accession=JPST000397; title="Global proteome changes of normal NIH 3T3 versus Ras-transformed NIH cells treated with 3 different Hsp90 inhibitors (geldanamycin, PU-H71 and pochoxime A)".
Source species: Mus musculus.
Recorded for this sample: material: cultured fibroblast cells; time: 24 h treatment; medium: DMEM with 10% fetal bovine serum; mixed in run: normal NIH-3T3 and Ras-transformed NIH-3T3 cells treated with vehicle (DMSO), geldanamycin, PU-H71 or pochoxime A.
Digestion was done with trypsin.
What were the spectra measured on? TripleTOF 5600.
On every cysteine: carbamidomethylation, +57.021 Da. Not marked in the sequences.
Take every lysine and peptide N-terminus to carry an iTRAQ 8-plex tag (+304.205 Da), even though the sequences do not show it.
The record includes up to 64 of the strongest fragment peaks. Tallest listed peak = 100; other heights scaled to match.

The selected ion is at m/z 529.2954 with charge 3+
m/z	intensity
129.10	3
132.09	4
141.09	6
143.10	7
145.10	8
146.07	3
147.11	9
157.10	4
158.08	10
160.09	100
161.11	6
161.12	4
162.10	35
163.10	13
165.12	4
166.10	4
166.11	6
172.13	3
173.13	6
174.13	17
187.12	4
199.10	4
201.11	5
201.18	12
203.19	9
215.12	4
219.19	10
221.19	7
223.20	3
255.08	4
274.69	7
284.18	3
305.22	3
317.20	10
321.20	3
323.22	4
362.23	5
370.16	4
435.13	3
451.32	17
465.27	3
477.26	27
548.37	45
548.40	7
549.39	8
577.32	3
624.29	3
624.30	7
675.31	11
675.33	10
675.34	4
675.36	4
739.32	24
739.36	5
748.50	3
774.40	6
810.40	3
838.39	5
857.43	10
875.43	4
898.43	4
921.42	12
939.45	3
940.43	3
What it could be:
1. GDM[+15.9949]DVTVPK: 99%
Monoisotopic mass: 1584.8643 Da; Explained intensity: 27%; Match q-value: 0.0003; Precursor neutral mass: 1584.864 Da; Order not fixed by the main ion series: none
What each peak is: y2++ = 274.69, b1 = 362.23, y1 = 451.32, b2 = 477.26, y2 = 548.37, b3 = 624.30, b4 = 739.32, y4 = 748.50, b5 = 838.39, b6-CH4SO = 875.43, b6-H2O = 921.42, b6 = 939.45